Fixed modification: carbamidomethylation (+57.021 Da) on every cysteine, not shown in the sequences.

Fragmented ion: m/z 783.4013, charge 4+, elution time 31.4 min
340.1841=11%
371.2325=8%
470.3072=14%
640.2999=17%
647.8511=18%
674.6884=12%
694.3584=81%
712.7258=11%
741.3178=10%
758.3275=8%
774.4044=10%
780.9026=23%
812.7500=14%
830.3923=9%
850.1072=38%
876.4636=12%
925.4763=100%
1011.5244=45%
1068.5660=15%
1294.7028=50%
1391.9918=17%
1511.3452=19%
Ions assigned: 470.3072 y4, 640.2999 internal PELNAD, 647.8511 y11 2+, 674.6884 y17 3+, 774.4044 y20 3+, 780.9026 y13 2+, 850.1072 y22 3+, 876.4636 y7, 925.4763 y24 3+, 1011.5244 y17 2+, 1294.7028 y11
Potential peptides:
1. STPAPELNADLPQHVHEPAHIQYDVPVR [highly likely]
Modifications: none; Elemental formula: C139H212N40O43; Calculated monoisotopic mass: 3129.5632 Da; Precursor error: +4.1 ppm; Matched intensity: 62%; Bonds covered: 8 of 27; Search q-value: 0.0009; Order not shown by the fragments: S1-A4, P5-E6, L7-N8, A9-L11, P12-V15, H16-E17, P18-I21, Q22-D24, V25-R28

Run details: The sample was sourced from Arabidopsis thaliana. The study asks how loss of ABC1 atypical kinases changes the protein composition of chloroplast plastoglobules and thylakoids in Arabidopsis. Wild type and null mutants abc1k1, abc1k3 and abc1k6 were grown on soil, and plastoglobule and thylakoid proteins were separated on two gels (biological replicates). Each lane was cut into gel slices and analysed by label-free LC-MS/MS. Conditions of this sample: strain: Col-0; time: 2.5 weeks growth; medium: soil, 16 hour photoperiod. Enzyme used for proteolysis: trypsin. Instrument: Q Exactive.